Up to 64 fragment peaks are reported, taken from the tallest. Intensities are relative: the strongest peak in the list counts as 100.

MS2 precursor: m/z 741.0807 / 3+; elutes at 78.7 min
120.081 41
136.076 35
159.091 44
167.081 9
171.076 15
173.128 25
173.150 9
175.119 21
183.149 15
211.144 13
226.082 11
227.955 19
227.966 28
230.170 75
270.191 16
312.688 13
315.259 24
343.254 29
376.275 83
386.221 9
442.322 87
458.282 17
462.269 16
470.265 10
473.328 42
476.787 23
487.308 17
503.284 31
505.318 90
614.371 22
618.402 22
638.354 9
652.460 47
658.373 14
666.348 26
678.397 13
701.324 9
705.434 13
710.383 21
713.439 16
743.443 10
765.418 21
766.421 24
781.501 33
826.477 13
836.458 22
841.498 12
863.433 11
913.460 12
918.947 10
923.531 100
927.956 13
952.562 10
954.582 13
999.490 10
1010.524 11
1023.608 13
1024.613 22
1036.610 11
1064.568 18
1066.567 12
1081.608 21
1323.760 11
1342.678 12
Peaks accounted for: y1 +K(tmt) at 376.275, y4 +SNT at 678.397, b1 +(tmt)-L at 343.254, b2 +D at 458.282, b4 +VG at 614.371, b5 +V at 713.439, b6 +Q at 841.498, b7 +L at 954.582, b8-H2O at 1023.608, a1 at 315.259, imm W at 159.091, tag ion at 230.170
Peptide call: (tmt)-LDVGVQLSWASGTSNTK(tmt)
Confidence in the match: almost certain
PTMs: a TMT 6/10/11-plex tag on the N-terminus and a TMT 6/10/11-plex tag on K17 | Precursor error: +2.1 ppm | Share of listed intensity explained: 24% | Backbone bonds with an ion: 8 of 16 | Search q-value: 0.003 | Protein's organism: Drosophila melanogaster | Neutral mass: 2220.220 Da

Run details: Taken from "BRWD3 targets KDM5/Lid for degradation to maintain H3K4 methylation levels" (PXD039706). Species sampled: Drosophila melanogaster. Recorded for this sample: material: embryos; time: 18-24 h after egg laying; extract: anti-HA immunoprecipitation; mixed conditions: BRWD3-HA IP and Oregon-R control IP, 3 replicates each. The digesting enzyme was trypsin. Instrument = Orbitrap Fusion; fragmentation = HCD.